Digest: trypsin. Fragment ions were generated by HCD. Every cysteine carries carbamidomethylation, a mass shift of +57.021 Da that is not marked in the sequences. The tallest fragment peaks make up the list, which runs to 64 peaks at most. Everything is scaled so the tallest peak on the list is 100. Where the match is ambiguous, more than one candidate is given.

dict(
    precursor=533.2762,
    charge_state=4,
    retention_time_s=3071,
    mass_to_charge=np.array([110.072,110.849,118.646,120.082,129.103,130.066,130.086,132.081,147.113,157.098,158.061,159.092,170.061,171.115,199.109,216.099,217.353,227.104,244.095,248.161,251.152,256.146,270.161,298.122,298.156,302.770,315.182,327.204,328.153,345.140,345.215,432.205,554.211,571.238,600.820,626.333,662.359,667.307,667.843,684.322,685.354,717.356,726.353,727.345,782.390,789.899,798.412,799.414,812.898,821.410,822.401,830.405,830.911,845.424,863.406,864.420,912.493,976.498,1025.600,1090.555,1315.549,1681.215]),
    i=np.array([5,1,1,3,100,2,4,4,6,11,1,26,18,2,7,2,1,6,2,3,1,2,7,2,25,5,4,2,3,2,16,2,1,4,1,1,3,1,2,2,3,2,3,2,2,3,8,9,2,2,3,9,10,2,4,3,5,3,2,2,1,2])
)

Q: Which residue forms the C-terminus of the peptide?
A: Residue: lysine (K).

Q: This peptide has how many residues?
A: Length: 18 residues.

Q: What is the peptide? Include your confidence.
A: GVWKPETNEILHM[+15.9949]SFPTK [0.99]

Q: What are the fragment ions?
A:
- imm H, 110.07
- imm F, 120.08
- a2, 129.10
- y1-NH3, 130.09
- y1, 147.11
- b2, 157.10
- imm W, 159.09
- PT-CO internal, 171.12
- PT internal, 199.11
- TN internal, 216.10
- PE internal, 227.10
- NE internal, 244.10
- y2, 248.16
- LH internal, 251.15
- a3, 315.18
- y3-H2O, 327.20
- PET internal, 328.15
- ETN internal, 345.14
- y3, 345.22
- y7 2+, 432.21
- PETNE internal, 571.24
- PETNEI internal, 684.32
- y12 2+, 717.36
- y6, 726.35
- b7, 798.41
- y7-CH4SO, 799.41
- y14-H2O 2+, 821.41
- y14 2+, 830.41
- y14 2+ isotope, 830.91
- y7, 863.41
- y8-CH4SO, 912.49
- y8, 976.50

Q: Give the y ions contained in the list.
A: y1, y2, y3, y6, y7, y8, y12 and y14.

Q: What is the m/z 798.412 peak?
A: m/z 798.412 = b7; the first 7 residues (GVWKPET), charge 1+.

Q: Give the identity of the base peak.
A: The peak at m/z 129.103 comes from a2, that is, the first 2 residues (GV), charge 1+, minus CO.

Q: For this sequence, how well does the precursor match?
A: The error is +6.6 ppm, given a calculated m/z of 533.2727.